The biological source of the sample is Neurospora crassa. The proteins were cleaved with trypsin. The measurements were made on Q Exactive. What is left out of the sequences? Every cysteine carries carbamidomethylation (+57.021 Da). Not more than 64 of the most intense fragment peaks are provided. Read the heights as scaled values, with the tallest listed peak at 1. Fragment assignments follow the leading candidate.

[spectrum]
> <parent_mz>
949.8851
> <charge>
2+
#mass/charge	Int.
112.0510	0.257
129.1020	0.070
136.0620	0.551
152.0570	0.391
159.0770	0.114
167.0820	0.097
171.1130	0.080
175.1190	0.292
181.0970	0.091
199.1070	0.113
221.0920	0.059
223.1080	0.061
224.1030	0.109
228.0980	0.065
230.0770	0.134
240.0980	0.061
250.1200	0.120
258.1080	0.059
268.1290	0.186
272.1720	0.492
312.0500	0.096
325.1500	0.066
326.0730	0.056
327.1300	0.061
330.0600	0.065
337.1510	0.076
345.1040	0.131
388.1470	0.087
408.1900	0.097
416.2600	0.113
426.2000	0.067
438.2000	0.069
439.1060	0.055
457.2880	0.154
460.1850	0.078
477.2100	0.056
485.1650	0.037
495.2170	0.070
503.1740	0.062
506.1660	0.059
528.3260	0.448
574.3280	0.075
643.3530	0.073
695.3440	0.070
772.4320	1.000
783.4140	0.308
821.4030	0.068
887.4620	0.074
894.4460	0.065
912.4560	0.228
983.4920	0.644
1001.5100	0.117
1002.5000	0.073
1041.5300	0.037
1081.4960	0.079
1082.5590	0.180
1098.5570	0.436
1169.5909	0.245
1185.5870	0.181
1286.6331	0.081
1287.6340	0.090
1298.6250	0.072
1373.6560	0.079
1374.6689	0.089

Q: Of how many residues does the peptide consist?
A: 18 residues in total.

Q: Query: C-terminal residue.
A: Arginine [R].

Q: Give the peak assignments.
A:
m/z 175.1190: y1
m/z 272.1720: y2
m/z 457.2880: y4
m/z 528.3260: y5
m/z 643.3530: y6
m/z 159.0770: b2
m/z 388.1470: b4
m/z 503.1740: b5
m/z 783.4140: y8-H3PO4
m/z 912.4560: y9-H3PO4
m/z 983.4920: y10-H3PO4
m/z 1082.5590: y11-H3PO4
m/z 1169.5909: y12-H3PO4
m/z 1298.6250: y13-H3PO4
m/z 485.1650: b5-H2O
m/z 345.1040: internal-NDD

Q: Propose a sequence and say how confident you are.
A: ASNDDESVAEAS[Phospho]DAGKPR
Est. probability: 0.90

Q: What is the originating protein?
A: RNA binding effector protein Scp160 (NCU03897, V5IM50), residues 812 to 829.

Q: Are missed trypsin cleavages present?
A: Count: 0.

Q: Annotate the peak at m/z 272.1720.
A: The ion y2 accounts for m/z 272.1720: the last 2 residues (PR), charge 1+.

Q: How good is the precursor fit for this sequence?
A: Compared with the calculated m/z (949.8918), the error amounts to -7.1 ppm.